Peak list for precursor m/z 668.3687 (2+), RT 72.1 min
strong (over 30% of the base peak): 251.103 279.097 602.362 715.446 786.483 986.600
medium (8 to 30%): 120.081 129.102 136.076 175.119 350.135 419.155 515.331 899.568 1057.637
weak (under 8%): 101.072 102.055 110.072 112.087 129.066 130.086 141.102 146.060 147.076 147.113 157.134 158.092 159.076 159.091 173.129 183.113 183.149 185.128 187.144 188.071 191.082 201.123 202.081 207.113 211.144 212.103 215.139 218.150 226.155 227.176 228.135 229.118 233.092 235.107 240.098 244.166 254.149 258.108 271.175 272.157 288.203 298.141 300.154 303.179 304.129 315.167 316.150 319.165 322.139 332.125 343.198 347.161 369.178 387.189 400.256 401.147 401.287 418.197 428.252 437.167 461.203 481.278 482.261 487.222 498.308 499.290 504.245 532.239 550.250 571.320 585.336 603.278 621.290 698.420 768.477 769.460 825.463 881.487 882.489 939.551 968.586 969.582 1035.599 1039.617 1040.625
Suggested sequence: DYASLALSNLLR, probability 99%
PTMs: none
Monoisotopic mass: 1334.7194 Da
Precursor mass error: +2.6 ppm
Backbone bonds with an ion: 10 of 11
Organism: Drosophila melanogaster
Matched peaks: 251.103 a(2), 786.483 y(7), 279.097 b(2), 715.446 y(6), 986.600 y(9), 602.362 y(5), 136.076 Y immonium, 899.568 y(8), 1057.637 y(10), 175.119 y(1), 350.135 b(3), 419.155 b(4)-H2O, 515.331 y(4), 173.129 int(SL-CO), 437.167 b(4), 201.123 int(SL), 288.203 y(2), 159.076 int(AS), 532.239 b(5)-H2O, 315.167 int(LSN), 235.107 int(YA), 322.139 a(3), 271.175 y(2)-NH3, 185.128 int(LA), 157.134 int(LA-CO), 343.198 int(ASLA), 207.113 int(YA-CO), 769.460 y(7)-NH3, 158.092 y(1)-NH3, 202.081 int(SN), 183.113 int(SL-H2O), 401.287 y(3), 227.176 int(LL), 332.125 b(3)-H2O, 621.290 b(6), 768.477 y(7)-H2O, 585.336 y(5)-NH3, 969.582 y(9)-NH3, 550.250 b(5), 603.278 b(6)-H2O, 1039.617 y(10)-H2O, 428.252 int(LSNL), 112.087 R-NH3 immonium, 698.420 y(6)-NH3, 498.308 y(4)-NH3, 968.586 y(9)-H2O, 228.135 int(NL)

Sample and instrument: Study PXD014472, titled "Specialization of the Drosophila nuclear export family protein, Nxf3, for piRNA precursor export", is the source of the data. Source organism: Drosophila melanogaster. The proteins underwent trypsin digestion. Measured on Q Exactive HF (HCD).